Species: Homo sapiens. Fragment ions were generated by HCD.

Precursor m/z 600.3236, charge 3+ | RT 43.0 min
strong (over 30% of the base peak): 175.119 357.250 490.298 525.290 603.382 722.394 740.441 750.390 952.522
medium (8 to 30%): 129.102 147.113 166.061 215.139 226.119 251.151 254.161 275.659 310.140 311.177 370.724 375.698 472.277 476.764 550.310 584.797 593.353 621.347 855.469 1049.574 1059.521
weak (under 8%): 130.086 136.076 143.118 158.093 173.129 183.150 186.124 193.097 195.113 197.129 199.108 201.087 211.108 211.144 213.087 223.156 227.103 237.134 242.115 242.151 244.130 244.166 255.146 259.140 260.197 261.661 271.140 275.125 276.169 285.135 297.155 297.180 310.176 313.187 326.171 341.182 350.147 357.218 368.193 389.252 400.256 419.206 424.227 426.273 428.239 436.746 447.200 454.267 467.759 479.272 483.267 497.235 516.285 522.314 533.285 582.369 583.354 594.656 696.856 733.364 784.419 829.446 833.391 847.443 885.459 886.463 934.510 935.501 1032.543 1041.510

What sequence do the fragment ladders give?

A precursor at m/z 600.3236 with charge 3+ means a neutral mass of 1797.949 Da.

Start at 19.018 (water plus a proton) and follow the y series from the C-terminus:
y1 175.119: +156.101 = R
y2 276.169: +101.050 = T
y3 389.252: +113.083 = L/I
y4 490.298: +101.046 = T
y5 603.382: +113.084 = L/I
y6 740.441: +137.059 = H
y7 855.469: +115.028 = D
y8 952.522: +97.053 = P
y9 1049.574: +97.052 = P
Between the last y ion and the whole peptide (MH+): 749.38 = residues not identified by this step

b ions, from the N-terminus, starting at a proton (1.007):
b2 254.161: +253.154 = a mass that would fit P + R
b4 479.272: +225.111 = a mass that would fit P + Q
b5 550.310: +71.038 = A
b6 621.347: +71.037 = A
b7 750.390: +129.043 = E
b8 847.443: +97.053 = P
b10 1059.521: +212.078 = a mass that would fit D + P

Putting the steps together: [gap 253.154][gap 225.111]AAEPPDHLTLTR. This is not a full sequence. Leu and Ile weigh the same, so both are written L.

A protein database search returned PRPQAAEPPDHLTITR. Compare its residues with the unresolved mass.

253.154 Da is PR, whose residues add up to 253.154.
225.111 Da is PQ, whose residues add up to 225.111.
The whole peptide comes to 1797.949 Da, against 1797.949 measured.

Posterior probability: 99%
Identified fragments:
- b(7), 750.39
- y(9)(2+), 525.29
- y(4), 490.30
- y(5), 603.38
- y(8), 952.52
- a(7), 722.39
- y(6), 740.44
- y(1), 175.12
- b(10), 1059.52
- b(6), 621.35
- b(2), 254.16
- y(8)(2+), 476.76
- y(7), 855.47
- y(9), 1049.57
- y(6)(2+), 370.72
- b(5), 550.31
- internal PPD, 310.14
- b(6)(2+), 311.18
- internal PQ, 226.12
- b(5)(2+), 275.66
- internal LT, 215.14
- internal HL, 251.15
- a(6), 593.35
- b(7)(2+), 375.70
- internal PQA, 297.16
- y(9)-18(2+), 516.29
- y(2)-17, 259.14
- y(3), 389.25
- b(4), 479.27
- internal PQAAE, 497.24
- b(2)-17, 237.13
- internal QAA, 271.14
- y(8)-18(2+), 467.76
- internal HL-28, 223.16
- internal PQAA, 368.19
- internal EP, 227.10
- internal PPDH, 447.20
- internal PP, 195.11
- y(8)-18, 934.51
- a(5), 522.31
- y(1)-17, 158.09
- internal PD, 213.09
- internal AE, 201.09
- b(13)-18(2+), 696.86
- b(10)-18, 1041.51
- internal LT-18, 197.13
- y(2), 276.17
- b(8)(2+), 424.23
- y(3)-18(2+), 186.12
- internal PDH, 350.15
- y(9)-17, 1032.54
- b(5)-17, 533.29
- b(8), 847.44
- internal EP-28, 199.11
- b(7)-17, 733.36
- y(8)-17, 935.50
- y(7)(2+), 428.24